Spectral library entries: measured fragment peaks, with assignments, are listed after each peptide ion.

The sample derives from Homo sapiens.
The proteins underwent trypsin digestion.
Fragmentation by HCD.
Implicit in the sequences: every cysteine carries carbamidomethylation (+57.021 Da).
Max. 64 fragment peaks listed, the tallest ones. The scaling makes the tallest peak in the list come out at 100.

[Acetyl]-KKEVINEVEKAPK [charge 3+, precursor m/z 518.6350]
101.071	5	?
102.056	15	imm(E)
110.072	9	?
120.081	11	?
129.103	46	y1-H2O
130.087	11	y1-NH3
136.076	5	?
147.113	21	y1
169.097	4	internal AP
171.113	5	b1
175.119	13	?
193.097	4	?
199.180	4	?
226.155	6	y2-H2O
228.134	4	internal IN
232.141	4	?
240.135	4	?
244.093	11	internal NE
244.166	25	y2
272.172	4	?
298.196	4	?
302.361	10	?
315.204	12	y3
336.209	5	y6²⁺
410.239	11	b3-H2O
428.249	5	b3
433.240	14	b7-H2O²⁺
440.232	4	?
443.296	11	y4
448.255	4	?
456.251	4	?
457.752	10	y8²⁺
461.934	5	y12³⁺
493.279	12	?
502.264	4	?
506.273	4	?
506.957	13	?
507.290	19	?
508.767	4	?
509.314	30	b4-H2O
509.759	4	?
512.633	100	parent-H2O³⁺
528.799	5	?
554.329	4	y5-H2O
557.286	4	?
572.333	39	?
572.821	13	?
607.837	9	?
619.348	5	y11-H2O²⁺
622.392	16	b5-H2O
628.344	10	y11²⁺
637.861	4	?
638.355	4	?
646.865	6	b11-H2O²⁺
658.359	11	?
671.416	20	y6
692.398	4	y12²⁺
736.434	9	b6-H2O
742.398	5	?
782.445	4	y7-H2O
800.452	12	y7
865.479	15	b7-H2O
906.469	4	?
914.492	11	y8
Reliability: 0.99

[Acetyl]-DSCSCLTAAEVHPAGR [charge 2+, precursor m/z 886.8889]
133.043	3	imm(C(cam))
175.119	6	y1
217.082	2	a2
232.140	9	y2
244.093	4	?
272.172	2	?
296.090	3	?
302.385	7	?
343.198	10	?
383.121	7	?
387.096	8	b3-H2O
400.230	100	y4
401.131	6	?
405.107	10	b3
474.129	3	b4-H2O
491.155	3	?
492.140	3	b4
509.167	3	?
511.250	2	?
537.289	40	y5
543.156	13	?
561.164	6	?
561.302	2	y11²⁺
616.147	2	?
634.163	12	b5-H2O
636.357	18	y6
641.317	6	y12²⁺
652.171	9	b5
656.239	2	?
673.317	3	?
674.247	9	?
681.859	3	?
684.836	2	y13²⁺
690.394	7	?
764.849	3	y14²⁺
765.246	5	b6
765.397	22	y7
791.447	3	?
808.374	16	y15²⁺
829.868	2	?
832.861	2	?
836.437	36	y8
844.040	2	?
848.291	13	b7-H2O
854.456	2	?
854.770	3	?
866.297	11	b7
868.893	3	?
877.435	2	?
877.881	24	parent-H2O²⁺
907.475	36	y9
919.330	14	b8-H2O
937.333	3	b8
1008.533	44	y10
1121.611	20	y11
1137.414	4	b10
1281.627	11	y12
1345.582	11	?
1349.759	2	?
1355.533	6	b12-H2O
1368.670	12	y13
1369.693	2	?
1373.549	23	b12
1541.656	2	b14
Reliability: 0.99

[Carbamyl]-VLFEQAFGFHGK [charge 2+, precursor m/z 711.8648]
101.071	13	imm(Q)
102.055	11	imm(E)
110.072	35	imm(H)
115.087	38	a1
120.081	100	imm(F)
129.103	24	y1-H2O
130.065	3	?
130.087	9	y1-NH3
136.076	24	?
141.066	3	?
143.082	45	b1
147.113	13	y1
159.077	10	?
159.092	11	?
159.113	6	?
185.165	5	?
187.072	5	?
187.109	4	y2-NH3
187.145	6	?
201.123	5	?
204.135	18	y2
211.145	4	?
213.160	10	?
228.171	4	a2
233.165	20	internal LF-CO
240.098	10	?
240.135	4	?
249.124	10	internal FE-CO
256.166	69	b2
261.160	17	internal LF
277.117	17	internal FE
341.193	21	y3
369.177	3	?
390.202	5	internal LFE
403.234	14	b3
405.178	9	internal FEQ
527.262	3	?
532.274	5	b4
545.284	31	y5
576.296	4	?
584.286	9	y10²⁺
584.778	5	?
640.826	8	y11²⁺
656.332	3	?
676.347	3	?
692.353	29	y6
731.374	5	b6
753.065	3	?
763.388	41	y7
874.419	23	y8-NH3
891.442	19	y8
919.926	3	?
950.460	5	?
985.456	4	?
1002.479	10	y9-H2O
1003.476	13	y9-H2O M+1
1020.493	42	y9
1024.462	4	?
1088.513	4	?
1109.516	4	?
1141.555	4	?
1165.533	5	?
1167.556	33	y10
1281.647	8	?
Reliability: 0.99

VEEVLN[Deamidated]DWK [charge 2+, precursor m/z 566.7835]
101.072	6	?
101.392	3	?
102.056	28	imm(E)
104.054	4	?
110.072	36	?
120.082	22	?
129.066	3	?
129.103	40	y1-H2O
130.087	11	y1-NH3
136.077	43	?
140.357	3	?
141.204	3	?
147.114	32	y1
150.059	3	?
159.092	20	imm(W)
166.087	3	?
170.061	4	?
171.316	3	?
175.120	12	?
183.114	14	?
201.125	100	a2
203.067	3	?
211.110	3	b2-H2O
213.162	3	internal VL
215.140	7	?
221.313	3	?
229.120	85	b2
231.098	3	internal EE-CO
233.094	5	?
249.161	5	?
251.104	54	?
259.093	12	internal EE
279.099	7	?
324.193	5	internal EVL-H2O
327.058	3	?
333.194	43	y2
340.152	6	b3-H2O
342.205	3	internal EVL
344.148	6	internal LN[Deamidated]D
358.163	28	b3
359.519	3	?
377.726	3	?
387.640	3	?
448.220	13	y3
563.249	62	y4
582.276	12	?
591.471	3	?
616.381	5	?
621.304	4	?
674.198	3	?
676.334	39	y5
695.359	4	?
742.266	32	?
753.432	5	?
775.409	22	y6
776.391	17	?
785.416	5	?
855.353	39	?
887.435	6	?
904.447	61	y7
1033.487	14	y8
Reliability: 0.99